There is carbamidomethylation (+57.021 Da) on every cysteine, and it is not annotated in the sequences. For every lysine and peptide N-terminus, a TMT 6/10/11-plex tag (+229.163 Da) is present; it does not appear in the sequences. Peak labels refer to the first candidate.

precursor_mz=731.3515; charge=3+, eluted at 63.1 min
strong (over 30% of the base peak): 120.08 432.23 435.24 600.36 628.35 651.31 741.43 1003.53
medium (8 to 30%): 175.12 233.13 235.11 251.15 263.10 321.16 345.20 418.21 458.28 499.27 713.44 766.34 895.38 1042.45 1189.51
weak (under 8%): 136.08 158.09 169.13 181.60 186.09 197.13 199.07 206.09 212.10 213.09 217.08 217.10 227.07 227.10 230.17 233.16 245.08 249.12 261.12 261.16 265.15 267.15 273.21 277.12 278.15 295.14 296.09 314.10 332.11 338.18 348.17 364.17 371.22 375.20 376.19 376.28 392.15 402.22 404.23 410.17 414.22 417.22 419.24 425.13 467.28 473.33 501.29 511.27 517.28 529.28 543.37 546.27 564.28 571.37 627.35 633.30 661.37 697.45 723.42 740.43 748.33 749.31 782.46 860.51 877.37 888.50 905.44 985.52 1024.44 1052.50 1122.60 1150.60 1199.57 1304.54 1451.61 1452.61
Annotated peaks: y1 (175.12), y2 (338.18), y3 (435.24), y4 (564.28), y5 (651.31), y6 (766.34), y7 (895.38), y8 (1042.45), y9 (1189.51), y10 (1304.54), y11 (1451.61), b1 (345.20), b2 (432.23), b3 (529.28), b4 (628.35), b5 (741.43), b6 (888.50), b7 (1003.53), b8 (1150.60), y1-NH3 (158.09), y2-NH3 (321.16), y3-H2O (417.22), y3-NH3 (418.21), y4-H2O (546.27), y5-H2O (633.30), y6-H2O (748.33), y6-NH3 (749.31), y7-H2O (877.37), y8-H2O (1024.44), b2-H2O (414.22), b3-H2O (511.27), b5-H2O (723.42), b7-H2O (985.52), a2 (404.23), a3 (501.29), a4 (600.36), a5 (713.44), a6 (860.51), a8 (1122.60), PV-CO internal (169.13), PV internal (197.13), SE-H2O internal (199.07), SE internal (217.08), ED-H2O internal (227.07), EP internal (227.10), PY-CO internal (233.13), LF-CO internal (233.16), FD-CO internal (235.11), ED internal (245.08), FE-CO internal (249.12), PY internal (261.12), LF internal (261.16), FD internal (263.10), FF-CO internal (267.15), FE internal (277.12), FF internal (295.14), EDS-H2O internal (314.10), EDS internal (332.11), LFD internal (376.19), FED internal (392.15), FDF internal (410.17), immonium F (120.08), immonium Y (136.08), intact tag (230.17), y11 isotope (1452.61)
Peptide call: DSPVLFDFFEDSEPYR
ID confidence: almost certain
Other contenders: none
Molecular formula: C99[13C]4H143N20[15N]O32
Calculated mass: 2191.0313 Da
Mass error: +0.6 ppm
Backbone bonds with an ion: 15 of 15
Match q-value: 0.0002
Precursor neutral mass: 2191.033 Da
Residues the ladder does not order: none

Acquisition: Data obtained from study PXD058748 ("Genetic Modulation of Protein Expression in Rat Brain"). Species of origin: Rattus norvegicus. Recorded for this sample: material: whole brain. Enzyme used for proteolysis: trypsin. Spectra from Orbitrap Fusion, fragmentation method HCD.